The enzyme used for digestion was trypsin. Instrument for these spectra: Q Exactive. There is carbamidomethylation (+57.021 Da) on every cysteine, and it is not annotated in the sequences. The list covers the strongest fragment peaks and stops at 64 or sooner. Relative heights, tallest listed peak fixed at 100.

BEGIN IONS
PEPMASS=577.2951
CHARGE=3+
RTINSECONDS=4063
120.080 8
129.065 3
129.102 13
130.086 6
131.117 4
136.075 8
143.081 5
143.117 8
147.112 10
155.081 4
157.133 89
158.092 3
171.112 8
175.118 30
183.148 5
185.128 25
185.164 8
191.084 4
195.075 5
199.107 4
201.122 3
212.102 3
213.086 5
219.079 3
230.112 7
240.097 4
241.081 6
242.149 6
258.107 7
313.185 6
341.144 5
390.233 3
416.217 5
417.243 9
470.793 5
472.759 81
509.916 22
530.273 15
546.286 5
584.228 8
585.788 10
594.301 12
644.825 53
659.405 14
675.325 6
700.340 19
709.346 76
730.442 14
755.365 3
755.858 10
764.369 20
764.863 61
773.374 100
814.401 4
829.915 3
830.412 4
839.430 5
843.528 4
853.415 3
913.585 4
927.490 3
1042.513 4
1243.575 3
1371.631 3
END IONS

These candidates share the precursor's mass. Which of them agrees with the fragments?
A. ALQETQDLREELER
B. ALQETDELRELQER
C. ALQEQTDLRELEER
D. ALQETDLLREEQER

A fits best. For the b and y ions, the match counts are 14 for A, 8 for B, 12 for C and 8 for D.

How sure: very strong
Annotated peaks: 175.118 y1, 417.243 y3, 546.286 y4, 675.325 y5, 416.217 y6++, 472.759 y7++, 530.273 y8++, 594.301 y9++, 644.825 y10++, 709.346 y11++, 773.374 y12++, 829.915 y13++, 185.128 b2, 313.185 b3, 158.092 y1-NH3, 814.401 y6-NH3, 927.490 y7-NH3, 1042.513 y8-NH3, 585.788 y9-NH3++, 700.340 y11-H2O++, 764.369 y12-H2O++, 764.863 y12-NH3++, 157.133 a2, 212.102 internal TQ-H2O, 230.112 internal TQ, 240.097 internal QE-H2O, 242.149 internal LQ, 258.107 internal QE, 830.412 y13++ iso1